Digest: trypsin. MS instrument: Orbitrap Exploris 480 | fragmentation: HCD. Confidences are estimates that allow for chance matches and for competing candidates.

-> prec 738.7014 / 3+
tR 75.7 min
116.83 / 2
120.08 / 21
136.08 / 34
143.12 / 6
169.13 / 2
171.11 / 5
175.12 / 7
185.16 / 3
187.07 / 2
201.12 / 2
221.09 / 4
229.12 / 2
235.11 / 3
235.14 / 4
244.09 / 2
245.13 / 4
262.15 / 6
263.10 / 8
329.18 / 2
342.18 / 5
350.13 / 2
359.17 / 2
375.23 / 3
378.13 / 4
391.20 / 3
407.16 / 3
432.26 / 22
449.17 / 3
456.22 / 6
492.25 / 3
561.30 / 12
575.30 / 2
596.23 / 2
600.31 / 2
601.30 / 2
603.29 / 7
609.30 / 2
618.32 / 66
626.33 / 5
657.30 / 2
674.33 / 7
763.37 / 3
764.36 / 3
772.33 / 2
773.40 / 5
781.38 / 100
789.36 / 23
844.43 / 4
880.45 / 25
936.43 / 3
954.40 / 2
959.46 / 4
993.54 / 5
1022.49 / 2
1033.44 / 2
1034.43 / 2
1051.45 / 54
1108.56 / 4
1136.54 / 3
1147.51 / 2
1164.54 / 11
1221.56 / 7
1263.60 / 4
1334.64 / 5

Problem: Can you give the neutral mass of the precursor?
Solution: The value is 2213.082 Da, the product of (m/z − 1.00728) and 3.

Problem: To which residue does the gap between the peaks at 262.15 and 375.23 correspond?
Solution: The distance between the peaks is 113.08, which fits the residue mass of leucine or isoleucine (L/I), 113.08.

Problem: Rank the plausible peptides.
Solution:
#1 VAPPFNFADFDLVYGEGISR | almost certain

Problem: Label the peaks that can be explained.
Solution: y1+ (175.12), y2+ (262.15), y3+ (375.23), y4+ (432.26), y5+ (561.30), y6+ (618.32), y7+ (781.38), y7++ (391.20), y8+ (880.45), y9+ (993.54), y10+ (1108.56), y18++ (1022.49), b2+ (171.11), b6+ (626.33), b7+ (773.40), b8+ (844.43), b9+ (959.46), b11+ (1221.56), b12+ (1334.64), y2-NH3+ (245.13), y6-H2O+ (600.31), y6-NH3+ (601.30), y7-H2O+ (763.37), y7-NH3+ (764.36), b6-NH3+ (609.30), a2+ (143.12), int(AD) (187.07), int(IS) (201.12), int(YG) (221.09), int(DL) (229.12), int(DF-CO) (235.11), int(GEG) (244.09), int(DF) (263.10), int(PPF) (342.18), int(YGE) (350.13), int(PFN) (359.17), int(DFD) (378.13), int(YGEG) (407.16), int(ADFD) (449.17), int(PPFN) (456.22), int(PPFNF) (603.29), int(PPFNFA) (674.33), imm(F) (120.08), imm(Y) (136.08)

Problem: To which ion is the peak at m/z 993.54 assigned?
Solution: m/z 993.54 is identified as y9+, representing the last 9 residues (LVYGEGISR), charge 1+.